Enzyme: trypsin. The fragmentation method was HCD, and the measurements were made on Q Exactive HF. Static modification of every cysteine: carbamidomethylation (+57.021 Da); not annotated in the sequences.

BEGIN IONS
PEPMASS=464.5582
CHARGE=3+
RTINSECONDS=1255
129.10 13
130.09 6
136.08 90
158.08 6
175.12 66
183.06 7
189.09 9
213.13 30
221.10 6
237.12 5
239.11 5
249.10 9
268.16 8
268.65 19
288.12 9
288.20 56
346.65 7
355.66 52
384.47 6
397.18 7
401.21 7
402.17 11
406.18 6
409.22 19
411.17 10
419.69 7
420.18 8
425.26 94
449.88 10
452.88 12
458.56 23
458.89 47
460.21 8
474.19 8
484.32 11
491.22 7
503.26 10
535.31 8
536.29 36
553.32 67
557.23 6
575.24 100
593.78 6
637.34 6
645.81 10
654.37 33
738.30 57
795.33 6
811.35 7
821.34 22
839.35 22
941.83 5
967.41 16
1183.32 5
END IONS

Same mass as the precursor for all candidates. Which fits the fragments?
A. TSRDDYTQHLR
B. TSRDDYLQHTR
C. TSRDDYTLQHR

A, i.e. TSRDDYTQHLR. The b and y ion matches total 16 for A, 9 for B and 12 for C.

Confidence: 99%
Fragment ions: imm(Y) (136.08), y1 (175.12), b2 (189.09), y3^2 (213.13), y4-NH3^2 (268.65), b5^2 (288.12), y2 (288.20), y6^2 (409.22), b7-H2O^2 (411.17), b7^2 (420.18), y3 (425.26), prec-H2O^3 (458.56), prec-NH3^3 (458.89), b4 (460.21), internal-SRDD (474.19), y4-NH3 (536.29), y4 (553.32), b5-H2O (557.23), b5 (575.24), y9-NH3^2 (593.78), y5-NH3 (637.34), y10^2 (645.81), y5 (654.37), b6 (738.30), b7-H2O (821.34), b7 (839.35), b8 (967.41)